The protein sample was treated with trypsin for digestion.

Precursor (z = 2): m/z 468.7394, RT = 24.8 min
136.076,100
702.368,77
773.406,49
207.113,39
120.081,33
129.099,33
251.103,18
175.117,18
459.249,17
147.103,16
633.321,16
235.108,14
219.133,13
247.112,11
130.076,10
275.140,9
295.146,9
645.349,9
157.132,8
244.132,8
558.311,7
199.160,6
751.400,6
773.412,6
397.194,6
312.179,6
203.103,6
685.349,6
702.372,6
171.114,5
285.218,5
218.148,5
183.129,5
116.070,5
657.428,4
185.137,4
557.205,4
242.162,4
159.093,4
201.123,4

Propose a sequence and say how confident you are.
YAGSVFHR, probability 99%

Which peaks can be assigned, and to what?
imm F (120.081) | imm Y (136.076) | y1 (175.117) | a2 (207.113) | b2 (235.108) | y2 (312.179) | y3 (459.249) | y4 (558.311) | y5 (645.349) | y6-NH3 (685.349) | y6 (702.368) | y7 (773.406)

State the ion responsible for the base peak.
The ion imm Y accounts for m/z 136.076: the immonium ion of tyrosine.